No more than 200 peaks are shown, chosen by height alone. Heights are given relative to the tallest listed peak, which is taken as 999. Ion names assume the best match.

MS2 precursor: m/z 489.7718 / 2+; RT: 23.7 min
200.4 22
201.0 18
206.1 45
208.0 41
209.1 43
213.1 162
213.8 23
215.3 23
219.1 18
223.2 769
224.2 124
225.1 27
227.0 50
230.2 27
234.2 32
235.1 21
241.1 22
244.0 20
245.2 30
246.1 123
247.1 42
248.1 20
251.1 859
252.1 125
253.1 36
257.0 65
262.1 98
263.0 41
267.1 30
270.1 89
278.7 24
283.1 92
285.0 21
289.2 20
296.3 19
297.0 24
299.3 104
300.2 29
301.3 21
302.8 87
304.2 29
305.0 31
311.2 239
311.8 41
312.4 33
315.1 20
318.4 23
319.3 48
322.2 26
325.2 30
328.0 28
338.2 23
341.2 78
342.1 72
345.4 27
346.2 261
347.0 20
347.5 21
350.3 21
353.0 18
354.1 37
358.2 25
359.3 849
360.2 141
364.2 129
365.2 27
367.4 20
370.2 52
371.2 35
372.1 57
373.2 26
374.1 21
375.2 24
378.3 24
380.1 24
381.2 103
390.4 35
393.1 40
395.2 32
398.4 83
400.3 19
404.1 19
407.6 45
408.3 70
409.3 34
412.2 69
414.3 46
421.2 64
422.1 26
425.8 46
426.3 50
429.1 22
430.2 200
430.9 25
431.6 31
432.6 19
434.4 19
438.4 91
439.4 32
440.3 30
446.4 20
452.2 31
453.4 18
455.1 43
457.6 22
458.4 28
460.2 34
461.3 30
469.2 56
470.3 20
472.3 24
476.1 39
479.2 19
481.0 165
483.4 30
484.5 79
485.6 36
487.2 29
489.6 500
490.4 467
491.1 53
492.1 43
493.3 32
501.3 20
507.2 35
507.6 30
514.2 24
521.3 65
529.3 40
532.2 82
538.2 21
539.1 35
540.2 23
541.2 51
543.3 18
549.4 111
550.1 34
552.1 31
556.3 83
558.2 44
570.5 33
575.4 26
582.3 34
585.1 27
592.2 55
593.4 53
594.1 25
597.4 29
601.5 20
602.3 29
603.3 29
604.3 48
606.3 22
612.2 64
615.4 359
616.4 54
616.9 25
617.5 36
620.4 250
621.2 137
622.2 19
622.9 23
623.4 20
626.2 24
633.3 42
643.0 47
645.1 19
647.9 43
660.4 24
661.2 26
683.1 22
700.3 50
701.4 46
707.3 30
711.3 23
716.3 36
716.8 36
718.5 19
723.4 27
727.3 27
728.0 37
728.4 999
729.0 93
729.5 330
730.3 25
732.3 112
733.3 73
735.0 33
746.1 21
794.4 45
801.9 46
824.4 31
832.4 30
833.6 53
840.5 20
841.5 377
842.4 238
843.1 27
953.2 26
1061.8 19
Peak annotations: 223.2 a2; 251.1 b2; 262.1 y2; 299.3 y6-H2O(2+); 346.2 b3-H2O; 359.3 y3; 360.2 y3 M+1; 364.2 b3; 365.2 b3 M+1; 430.2 y4; 481.0 parent-H2O(2+); 532.2 b5-NH3; 549.4 b5; 602.3 b6-H2O; 615.4 y6; 616.4 y6 M+1; 620.4 b6; 700.3 b7-NH3; 728.4 y7; 841.5 y8; 842.4 y8 M+1
Top candidate: HLIGQAPDK
Assignment confidence: 99%
Could also be: none
Modifications: none
Elemental formula: C43H71N13O13
Matched intensity: 42%
Cleavages seen: 6 of 8
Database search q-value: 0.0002
Measured neutral mass: 977.529 Da
Cleavage: one end was not made by the enzyme
Residues the ladder does not order: G4-Q5, D8-K9

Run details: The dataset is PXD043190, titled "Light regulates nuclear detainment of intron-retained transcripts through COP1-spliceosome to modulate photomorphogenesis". Sample origin: Arabidopsis thaliana. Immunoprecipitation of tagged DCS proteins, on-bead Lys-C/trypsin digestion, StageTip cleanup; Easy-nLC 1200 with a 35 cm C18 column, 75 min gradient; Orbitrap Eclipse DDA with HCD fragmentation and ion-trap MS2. The sample: genotype: DCS6 overexpression (YFP tag); treatment: immunoprecipitation bait DCS6 (YFP tag). Digested with trypsin. Fragmentation | HCD. Fragments were measured at unit resolution, so match them within 0.5 m/z.